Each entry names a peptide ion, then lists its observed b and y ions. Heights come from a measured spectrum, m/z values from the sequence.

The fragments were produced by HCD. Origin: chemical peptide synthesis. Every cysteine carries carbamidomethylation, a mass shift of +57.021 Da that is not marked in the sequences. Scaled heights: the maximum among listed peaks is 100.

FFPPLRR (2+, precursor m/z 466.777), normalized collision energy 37
175.12 (51%) [y1]
271.18 (27%) [y4++]
295.14 (5%) [b2]
319.71 (100%) [y5++]
331.22 (1%) [y2]
393.24 (12%) [y6++]
444.30 (2%) [y3]
541.36 (31%) [y4]
638.41 (41%) [y5]
785.48 (2%) [y6]

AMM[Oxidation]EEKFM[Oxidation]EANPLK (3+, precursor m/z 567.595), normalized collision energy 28
147.11 (12%) [y1]
203.08 (18%) [b2]
260.20 (2%) [y2]
350.12 (5%) [b3]
357.25 (13%) [y3]
409.71 (1%) [y7++]
471.29 (4%) [y4]
479.16 (1%) [b4]
483.24 (3%) [y8++]
542.33 (5%) [y5]
547.29 (8%) [y9++]
580.23 (1%) [b9++]
608.21 (2%) [b5]
611.81 (13%) [y10++]
615.75 (1%) [b10++]
671.37 (7%) [y6]
672.77 (4%) [b11++]
676.33 (32%) [y11++]
749.85 (100%) [y12++]
815.37 (5%) [y13++]
818.41 (5%) [y7]
965.48 (6%) [y8]
1093.57 (1%) [y9]

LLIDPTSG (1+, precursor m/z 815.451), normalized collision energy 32
163.07 (4%) [y2]
227.18 (46%) [b2]
264.12 (10%) [y3]
340.26 (4%) [b3]
361.17 (100%) [y4]
455.29 (13%) [b4]
476.20 (26%) [y5]
552.34 (2%) [b5]
589.28 (2%) [y6]
653.39 (2%) [b6]
702.37 (14%) [y7]
740.42 (2%) [b7]

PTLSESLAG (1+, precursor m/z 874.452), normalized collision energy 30
147.08 (6%) [y2]
199.11 (73%) [b2]
260.16 (6%) [y3]
312.19 (68%) [b3]
347.19 (7%) [y4]
399.22 (50%) [b4]
528.27 (86%) [b5]
615.30 (100%) [b6]
728.38 (33%) [b7]
799.42 (34%) [b8]

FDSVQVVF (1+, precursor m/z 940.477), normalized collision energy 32
166.09 (8%) [y1]
263.10 (63%) [b2]
265.15 (16%) [y2]
350.13 (100%) [b3]
449.20 (54%) [b4]
492.28 (7%) [y4]
577.26 (68%) [b5]
676.33 (46%) [b6]
775.40 (7%) [b7]

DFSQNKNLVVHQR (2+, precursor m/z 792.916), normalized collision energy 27
175.12 (18%) [y1]
263.10 (16%) [b2]
303.18 (21%) [y2]
440.24 (51%) [y3]
539.30 (46%) [y4]
554.32 (8%) [y9++]
592.24 (6%) [b5]
618.35 (14%) [y10++]
638.37 (26%) [y5]
661.87 (81%) [y11++]
735.40 (100%) [y12++]
751.46 (21%) [y6]
834.37 (7%) [b7]
865.50 (62%) [y7]
947.46 (7%) [b8]
993.60 (18%) [y8]
1046.53 (17%) [b9]
1107.64 (18%) [y9]
1145.59 (15%) [b10]
1282.65 (8%) [b11]

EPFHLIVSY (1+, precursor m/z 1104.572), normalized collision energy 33
511.23 (50%) [b4]
624.31 (100%) [b5]
731.41 (20%) [y6]
737.40 (77%) [b6]
836.47 (33%) [b7]
923.50 (8%) [b8]
975.53 (6%) [y8]

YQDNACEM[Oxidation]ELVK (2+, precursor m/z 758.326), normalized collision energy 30
147.11 (24%) [y1]
246.18 (15%) [y2]
292.13 (45%) [b2]
359.27 (12%) [y3]
407.16 (17%) [b3]
488.31 (9%) [y4]
676.79 (2%) [y11++]
995.45 (26%) [y8]
1109.50 (29%) [y9]
1157.39 (2%) [b9]
1224.52 (100%) [y10]
1352.58 (3%) [y11]

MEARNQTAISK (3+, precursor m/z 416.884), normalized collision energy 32
147.11 (36%) [y1]
234.14 (100%) [y2]
261.09 (14%) [b2]
347.23 (18%) [y3]
365.67 (2%) [b6++]
416.19 (2%) [b7++]
418.27 (15%) [y4]
459.26 (4%) [y8++]
494.78 (67%) [y9++]
519.31 (8%) [y5]
559.30 (79%) [y10++]
602.27 (5%) [b5]
730.33 (4%) [b6]
761.42 (3%) [y7]
831.38 (1%) [b7]
902.41 (5%) [b8]